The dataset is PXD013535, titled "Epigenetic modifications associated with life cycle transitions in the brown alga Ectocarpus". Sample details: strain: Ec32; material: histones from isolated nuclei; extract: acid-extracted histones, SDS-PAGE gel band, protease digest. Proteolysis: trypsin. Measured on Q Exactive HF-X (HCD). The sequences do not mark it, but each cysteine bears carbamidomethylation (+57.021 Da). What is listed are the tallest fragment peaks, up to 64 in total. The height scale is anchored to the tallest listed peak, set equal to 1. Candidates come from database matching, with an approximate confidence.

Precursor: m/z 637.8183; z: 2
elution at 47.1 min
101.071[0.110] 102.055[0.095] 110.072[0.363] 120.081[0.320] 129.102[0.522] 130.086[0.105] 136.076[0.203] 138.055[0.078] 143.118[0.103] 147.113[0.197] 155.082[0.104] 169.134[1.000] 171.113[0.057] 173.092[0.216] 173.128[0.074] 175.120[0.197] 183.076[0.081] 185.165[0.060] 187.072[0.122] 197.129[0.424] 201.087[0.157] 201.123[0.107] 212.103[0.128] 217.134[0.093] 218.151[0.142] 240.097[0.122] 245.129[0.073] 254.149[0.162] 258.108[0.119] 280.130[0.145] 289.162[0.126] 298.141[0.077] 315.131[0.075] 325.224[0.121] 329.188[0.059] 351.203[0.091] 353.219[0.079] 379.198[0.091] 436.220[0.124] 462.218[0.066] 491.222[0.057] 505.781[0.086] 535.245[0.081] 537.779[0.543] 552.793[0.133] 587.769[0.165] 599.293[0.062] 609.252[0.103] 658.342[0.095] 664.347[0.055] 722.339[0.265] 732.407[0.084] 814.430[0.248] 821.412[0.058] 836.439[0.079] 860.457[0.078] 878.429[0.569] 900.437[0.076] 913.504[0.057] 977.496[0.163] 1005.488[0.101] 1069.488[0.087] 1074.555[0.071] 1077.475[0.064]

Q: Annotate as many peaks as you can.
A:
- 147.113: y(1)
- 218.151: y(2)
- 462.218: y(4)
- 609.252: y(5)
- 722.339: y(6)
- 821.412: y(7)
- 878.429: y(8)
- 977.496: y(9)
- 1074.555: y(10)
- 537.779: y(10)^2
- 201.087: b(2)
- 298.141: b(3)
- 129.102: y(1)-H2O
- 130.086: y(1)-NH3
- 201.123: y(2)-NH3
- 658.342: y(6)-CH4SO
- 814.430: y(8)-CH4SO
- 913.504: y(9)-CH4SO
- 505.781: y(10)-CH4SO^2
- 183.076: b(2)-H2O
- 280.130: b(3)-H2O
- 379.198: b(4)-H2O
- 436.220: b(5)-H2O
- 102.055: a(1)
- 173.092: a(2)
- 254.149: internal PVG
- 353.219: internal PVGV

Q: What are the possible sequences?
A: EAPVGVLM(+15.99)DEAK
Assignment confidence: very high
Also possible: -

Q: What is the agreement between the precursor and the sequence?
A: The calculated m/z equals 637.8185; accordingly, the error equals -0.3 ppm.

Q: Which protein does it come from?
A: Uncharacterized protein (Esi_0159_0052, D7FLE8), residues 182 to 193.

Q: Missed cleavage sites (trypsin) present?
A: None.